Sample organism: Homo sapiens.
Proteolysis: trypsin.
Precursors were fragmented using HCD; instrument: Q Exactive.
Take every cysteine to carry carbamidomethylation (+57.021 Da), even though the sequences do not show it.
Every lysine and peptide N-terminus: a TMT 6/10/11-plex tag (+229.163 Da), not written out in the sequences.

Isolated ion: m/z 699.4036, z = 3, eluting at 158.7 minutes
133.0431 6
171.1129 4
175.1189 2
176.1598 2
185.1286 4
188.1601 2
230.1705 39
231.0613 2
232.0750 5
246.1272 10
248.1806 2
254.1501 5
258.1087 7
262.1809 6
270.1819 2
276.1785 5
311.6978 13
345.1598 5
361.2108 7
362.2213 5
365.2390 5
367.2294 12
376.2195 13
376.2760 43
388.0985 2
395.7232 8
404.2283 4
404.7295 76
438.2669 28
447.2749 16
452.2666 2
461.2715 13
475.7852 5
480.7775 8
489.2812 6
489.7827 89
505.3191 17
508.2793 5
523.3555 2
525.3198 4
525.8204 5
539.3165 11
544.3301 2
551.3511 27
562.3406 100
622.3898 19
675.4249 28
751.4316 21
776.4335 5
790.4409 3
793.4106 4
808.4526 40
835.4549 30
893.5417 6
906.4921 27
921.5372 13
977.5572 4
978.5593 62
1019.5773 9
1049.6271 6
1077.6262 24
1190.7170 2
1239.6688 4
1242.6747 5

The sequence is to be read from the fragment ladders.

The precursor, m/z 699.4036 with charge state 3+, has neutral mass 2095.189 Da.

Stepping through the y ions from the C-terminus, beginning from water plus a proton (19.018):
y1 376.2760: +357.2582 = K(+229.16)
y2 505.3191: +129.0431 = E
y3 562.3406: +57.0215 = G
y4 675.4249: +113.0843 = L/I
y5 835.4549: +160.0300 = C(+57.02)
y6 906.4921: +71.0372 = A
y7 1019.5773: +113.0852 = L/I
Interval from the last y ion to the full peptide (MH+): 1076.62 = an unassigned stretch

b ions read from the N-terminal end; the starting point is a proton (1.007):
b1 367.2294: +366.2221 = H with the terminal +229.16
b2 438.2669: +71.0375 = A
b3 551.3511: +113.0842 = L/I
b4 622.3898: +71.0387 = A
b5 751.4316: +129.0418 = E
b6 808.4526: +57.0210 = G
b7 921.5372: +113.0846 = L/I
b8 978.5593: +57.0221 = G
b9 1077.6262: +99.0669 = V
b10 1190.7170: +113.0908 = L/I

Peptide match HALAEGLGVIACIGEK; calc. mass 2095.187 Da. The ladders do not distinguish L from I.

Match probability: 99%
Fragment ions:
immonium C(cam) 133.0431
internal GL 171.1129
internal AL 185.1286
tag ion 230.1705
internal AC 232.0750
internal AEG 258.1087
internal LGV 270.1819
b3^2 276.1785
b4^2 311.6978
internal IAC 345.1598
b1 367.2294
b5^2 376.2195
y1 376.2760
b6-18^2 395.7232
b6^2 404.7295
b2 438.2669
b7-18^2 452.2666
b7^2 461.2715
b8-18^2 480.7775
b8^2 489.7827
y2 505.3191
a3 523.3555
b9^2 539.3165
y3-18 544.3301
b3 551.3511
y3 562.3406
b4 622.3898
y4 675.4249
b5 751.4316
b6-18 790.4409
b6 808.4526
y5 835.4549
a7 893.5417
y6 906.4921
b7 921.5372
b8 978.5593
y7 1019.5773
a9 1049.6271
b9 1077.6262
b10 1190.7170